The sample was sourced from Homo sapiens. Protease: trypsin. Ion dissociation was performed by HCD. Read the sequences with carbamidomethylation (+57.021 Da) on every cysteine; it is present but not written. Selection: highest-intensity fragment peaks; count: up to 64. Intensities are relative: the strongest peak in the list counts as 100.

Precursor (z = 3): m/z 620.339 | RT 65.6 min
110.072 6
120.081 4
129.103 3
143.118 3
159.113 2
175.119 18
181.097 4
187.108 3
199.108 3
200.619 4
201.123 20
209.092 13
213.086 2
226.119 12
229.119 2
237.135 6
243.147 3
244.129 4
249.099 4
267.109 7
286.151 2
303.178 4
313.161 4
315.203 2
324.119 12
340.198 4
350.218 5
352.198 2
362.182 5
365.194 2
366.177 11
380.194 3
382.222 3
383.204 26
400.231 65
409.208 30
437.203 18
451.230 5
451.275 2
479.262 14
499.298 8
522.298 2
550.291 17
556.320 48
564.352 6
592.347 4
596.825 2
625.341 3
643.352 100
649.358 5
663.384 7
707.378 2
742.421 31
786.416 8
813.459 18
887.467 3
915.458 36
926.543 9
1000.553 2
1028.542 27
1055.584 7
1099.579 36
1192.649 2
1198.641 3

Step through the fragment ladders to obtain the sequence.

The uncharged mass of the precursor at m/z 620.339 (3+) is 1857.995 Da.

Starting from water plus a proton (19.018), the y series reads from the C-terminus:
y1 175.119: +156.101 = R
y2 303.178: +128.059 = Q
y3 400.231: +97.053 = P
y4 499.298: +99.067 = V
y5 556.320: +57.022 = G
y6 643.352: +87.032 = S
y7 742.421: +99.069 = V
y8 813.459: +71.038 = A
y9 926.543: +113.084 = L/I
y10 1055.584: +129.041 = tentatively E
y11 1192.649: +137.065 = H
Intact peptide (MH+) less the final y ion: 666.35 = a gap of unknown composition

That gives [666.35]H[129.041]LAVSGVPQR; these steps do not settle the rest. Any L could be I.

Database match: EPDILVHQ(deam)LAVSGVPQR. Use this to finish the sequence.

666.35 Da is EPDILV, whose residues add up to 666.359.
129.041 Da is Q(deam), whose residues add up to 129.043.
The whole peptide comes to 1857.995 Da, against 1857.995 measured.

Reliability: very high
Peak annotations:
175.119,y1
303.178,y2
400.231,y3
200.619,y3^2+
499.298,y4
556.320,y5
643.352,y6
742.421,y7
813.459,y8
926.543,y9
1055.584,y10
1192.649,y11
596.825,y11^2+
286.151,y2-17
382.222,y3-18
383.204,y3-17
625.341,y6-18
209.092,b2-18
324.119,b3-18
437.203,b4-18
550.291,b5-18
649.358,b6-18
786.416,b7-18
915.458,b8-18
1028.542,b9-18
1099.579,b10-18
1198.641,b11-18
199.108,a2
159.113,internal VS-28
187.108,internal VS
201.123,internal DI-28
213.086,internal PD
226.119,internal PQ
229.119,internal DI
237.135,internal VH
244.129,internal VSG
267.109,internal HQ(deam)
350.218,internal LVH
366.177,internal VHQ(deam)
380.194,internal HQ(deam)L
451.230,internal HQ(deam)LA
479.262,internal LVHQ(deam)
110.072,immonium H